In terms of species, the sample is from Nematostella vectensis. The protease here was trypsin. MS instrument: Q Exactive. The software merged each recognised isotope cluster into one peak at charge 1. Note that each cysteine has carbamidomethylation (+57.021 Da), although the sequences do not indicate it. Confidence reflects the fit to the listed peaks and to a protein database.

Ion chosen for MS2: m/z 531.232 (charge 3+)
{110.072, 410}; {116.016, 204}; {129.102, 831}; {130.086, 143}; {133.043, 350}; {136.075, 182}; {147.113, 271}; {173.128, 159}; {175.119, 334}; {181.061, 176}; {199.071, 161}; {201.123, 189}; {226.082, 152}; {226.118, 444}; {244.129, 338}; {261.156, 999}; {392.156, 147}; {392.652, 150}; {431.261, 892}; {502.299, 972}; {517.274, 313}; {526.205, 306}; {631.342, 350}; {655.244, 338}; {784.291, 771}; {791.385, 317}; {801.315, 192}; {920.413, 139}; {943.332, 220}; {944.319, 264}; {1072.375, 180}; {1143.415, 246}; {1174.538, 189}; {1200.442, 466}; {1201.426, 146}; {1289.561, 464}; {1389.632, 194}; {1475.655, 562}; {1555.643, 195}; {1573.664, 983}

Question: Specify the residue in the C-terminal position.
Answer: Lysine, written K.

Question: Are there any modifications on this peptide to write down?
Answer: Modifications to report: none.

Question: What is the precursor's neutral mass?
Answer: The neutral mass is 1590.674 Da, from (m/z − 1.00728) × 3.

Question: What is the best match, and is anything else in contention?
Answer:
* QNYHEECEAGINK (99%)

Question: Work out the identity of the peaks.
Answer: 147.113 = y1, 261.156 = y2, 431.261 = y4, 502.299 = y5, 631.342 = y6, 920.413 = y8, 801.315 = b6, 129.102 = y1-H2O, 130.086 = y1-NH3, 244.129 = y2-NH3, 226.082 = b2-NH3, 526.205 = b4-NH3, 655.244 = b5-NH3, 784.291 = b6-NH3, 392.156 = b6-H2O²⁺, 392.652 = b6-NH3²⁺, 943.332 = b7-H2O, 944.319 = b7-NH3, 1072.375 = b8-H2O, 1143.415 = b9-H2O, 1200.442 = b10-H2O, 1201.426 = b10-NH3, 110.072 = immonium H, 133.043 = immonium C(cam), 136.075 = immonium Y

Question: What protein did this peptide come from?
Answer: Ferritin (NEMVEDRAFT_v1g191126, A7SLM6), residues 6 to 18; the same sequence is also encoded elsewhere (other genes: 1).